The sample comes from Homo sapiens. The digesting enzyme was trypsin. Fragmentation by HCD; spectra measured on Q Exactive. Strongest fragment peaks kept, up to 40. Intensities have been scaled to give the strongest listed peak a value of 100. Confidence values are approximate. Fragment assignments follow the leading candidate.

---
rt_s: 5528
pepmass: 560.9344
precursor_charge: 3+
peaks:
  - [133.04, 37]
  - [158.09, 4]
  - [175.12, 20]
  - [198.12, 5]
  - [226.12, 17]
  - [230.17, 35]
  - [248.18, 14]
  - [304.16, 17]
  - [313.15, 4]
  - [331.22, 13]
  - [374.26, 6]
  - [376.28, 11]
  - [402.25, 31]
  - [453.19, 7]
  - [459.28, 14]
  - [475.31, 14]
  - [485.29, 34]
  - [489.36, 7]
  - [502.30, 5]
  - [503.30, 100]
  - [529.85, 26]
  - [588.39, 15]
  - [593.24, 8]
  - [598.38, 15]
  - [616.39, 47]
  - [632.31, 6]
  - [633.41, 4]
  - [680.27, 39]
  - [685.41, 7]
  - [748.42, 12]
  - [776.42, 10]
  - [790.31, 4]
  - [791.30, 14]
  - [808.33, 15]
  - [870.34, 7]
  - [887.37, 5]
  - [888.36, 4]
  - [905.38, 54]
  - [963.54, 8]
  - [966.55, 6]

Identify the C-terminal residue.
Arginine, symbol R.

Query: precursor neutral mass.
Neutral mass = 3 × (m/z − 1.00728) = 1679.781 Da.

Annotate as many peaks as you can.
133.04 imm C(cam) | 158.09 y1-NH3+ | 175.12 y1+ | 198.12 int PQ-CO | 226.12 int PQ | 230.17 cleaved tag | 304.16 y2+ | 313.15 int PQS | 331.22 b1+ | 374.26 a2+ | 402.25 b2+ | 453.19 y7++ | 475.31 a3+ | 485.29 b3-H2O+ | 503.30 b3+ | 588.39 a4+ | 593.24 y4+ | 598.38 b4-H2O+ | 616.39 b4+ | 680.27 y5+ | 748.42 a5+ | 776.42 b5+ | 790.31 y6-H2O+ | 791.30 y6-NH3+ | 808.33 y6+ | 887.37 y7-H2O+ | 888.36 y7-NH3+ | 905.38 y7+

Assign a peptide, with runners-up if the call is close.
1) [TMT6plex]-TATLC[Carbamidomethyl]PQSC[Carbamidomethyl]EER (confident)